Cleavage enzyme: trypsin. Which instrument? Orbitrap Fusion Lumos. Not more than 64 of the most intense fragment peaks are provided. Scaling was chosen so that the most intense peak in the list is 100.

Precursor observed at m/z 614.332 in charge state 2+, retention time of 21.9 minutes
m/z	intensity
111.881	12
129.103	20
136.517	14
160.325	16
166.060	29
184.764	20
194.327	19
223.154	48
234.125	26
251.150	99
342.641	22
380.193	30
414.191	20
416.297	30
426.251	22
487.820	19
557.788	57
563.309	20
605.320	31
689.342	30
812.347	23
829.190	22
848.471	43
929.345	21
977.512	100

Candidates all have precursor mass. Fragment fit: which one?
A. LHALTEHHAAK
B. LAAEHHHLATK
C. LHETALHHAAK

C
Matched ions (b and y): 5 for A, 1 for B and 7 for C.

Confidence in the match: almost certain
Labelled peaks: 977.512 is y9, 251.150 is b2, 557.788 is y10++, 223.154 is a2, 848.471 is y8, 605.320 is p-H2O++, 380.193 is b3, 426.251 is y4, 129.103 is y1-H2O, 563.309 is y5